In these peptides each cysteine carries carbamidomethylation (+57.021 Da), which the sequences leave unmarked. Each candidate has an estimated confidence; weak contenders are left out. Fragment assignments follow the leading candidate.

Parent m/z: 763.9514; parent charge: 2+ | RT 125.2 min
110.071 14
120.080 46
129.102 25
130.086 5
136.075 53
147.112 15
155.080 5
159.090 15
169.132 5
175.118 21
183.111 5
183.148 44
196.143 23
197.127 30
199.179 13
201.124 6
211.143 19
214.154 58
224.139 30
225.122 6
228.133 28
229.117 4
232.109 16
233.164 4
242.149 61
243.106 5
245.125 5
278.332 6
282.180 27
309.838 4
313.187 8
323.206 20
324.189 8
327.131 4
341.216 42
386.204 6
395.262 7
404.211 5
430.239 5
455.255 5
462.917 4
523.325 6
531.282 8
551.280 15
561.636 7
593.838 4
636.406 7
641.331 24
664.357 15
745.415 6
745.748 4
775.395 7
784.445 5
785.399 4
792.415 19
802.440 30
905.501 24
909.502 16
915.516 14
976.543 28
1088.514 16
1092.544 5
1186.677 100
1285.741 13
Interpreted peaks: [(120.08, "immonium F"), (129.10, "y1-H2O"), (130.09, "y1-NH3"), (147.11, "y1"), (169.13, "VP-CO internal"), (183.15, "PI-CO internal"), (197.13, "VP internal"), (211.14, "PI internal"), (214.15, "a2"), (224.14, "b2-H2O"), (225.12, "b2-NH3"), (242.15, "b2"), (282.18, "PIA internal"), (313.19, "AIQ internal"), (323.21, "b3-H2O"), (324.19, "b3-NH3"), (341.22, "b3"), (386.20, "y3-H2O"), (395.26, "PIAI internal"), (404.21, "y3"), (551.28, "y4"), (593.84, "y10^2"), (636.41, "PIAIQL internal"), (664.36, "y5"), (775.40, "y6-NH3"), (792.42, "y6"), (905.50, "y7"), (976.54, "y8"), (1186.68, "y10"), (1285.74, "y11")]
Top candidate: QLVPIAIQLFQEK
How sure: firm, 99%
PTMs: none
Calculated monoisotopic mass: 1525.8868 Da
Error: +0.9 ppm
Matched intensity: 64%
Bond coverage: 9 of 12
From protein: ALOX5 (MEDL_18743, A0A8S3RGS5)
Taxon: Mytilus edulis
Residues the ladder does not order: Q1-L2, P4-I5, Q11-E12

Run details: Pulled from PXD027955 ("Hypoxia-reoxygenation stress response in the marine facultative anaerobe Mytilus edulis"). Organism of origin: Mytilus edulis. Experimental condition: material: digestive gland mitochondria; extract: phosphoprotein enrichment; treatment: normoxic control. Digestion enzyme: trypsin. Instrument | Q Exactive.